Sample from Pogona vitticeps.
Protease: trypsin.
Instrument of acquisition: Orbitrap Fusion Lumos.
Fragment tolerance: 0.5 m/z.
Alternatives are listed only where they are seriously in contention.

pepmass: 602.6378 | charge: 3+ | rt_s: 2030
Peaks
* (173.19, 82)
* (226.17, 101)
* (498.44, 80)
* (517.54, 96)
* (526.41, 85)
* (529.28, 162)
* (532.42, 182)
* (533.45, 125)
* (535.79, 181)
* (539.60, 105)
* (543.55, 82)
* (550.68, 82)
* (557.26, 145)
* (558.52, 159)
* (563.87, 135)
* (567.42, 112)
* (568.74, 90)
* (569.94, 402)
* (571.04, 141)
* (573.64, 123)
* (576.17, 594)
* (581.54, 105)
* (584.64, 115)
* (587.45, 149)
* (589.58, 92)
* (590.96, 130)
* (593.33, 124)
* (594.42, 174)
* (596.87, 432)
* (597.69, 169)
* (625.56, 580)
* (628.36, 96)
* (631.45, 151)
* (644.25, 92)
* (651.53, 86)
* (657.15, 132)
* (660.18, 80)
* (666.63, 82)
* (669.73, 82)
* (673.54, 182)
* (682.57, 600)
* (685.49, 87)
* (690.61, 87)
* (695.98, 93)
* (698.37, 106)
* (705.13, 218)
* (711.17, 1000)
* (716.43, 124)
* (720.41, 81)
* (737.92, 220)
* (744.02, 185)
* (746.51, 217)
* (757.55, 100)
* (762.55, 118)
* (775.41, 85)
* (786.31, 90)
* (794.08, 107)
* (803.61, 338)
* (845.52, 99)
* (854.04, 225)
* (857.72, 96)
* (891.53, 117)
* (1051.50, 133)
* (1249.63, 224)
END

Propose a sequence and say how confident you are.
VTNKNPTC[Carbamidomethyl]EMVKQTR (confidence 99%)

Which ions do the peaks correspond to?
173.19 a2, 526.41 y8^2, 532.42 y4, 557.26 b5, 569.94 y14^3, 596.87 prec-H2O^3, 625.56 y10^2, 631.45 y5, 682.57 y11^2, 746.51 y12^2, 762.55 y6, 803.61 y13^2, 854.04 y14^2, 891.53 y7, 1051.50 y8, 1249.63 y10

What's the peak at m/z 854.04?
The peak at m/z 854.04 belongs to y14^2, i.e. the last 14 residues (TNKNPTCEMVKQTR), charge 2+.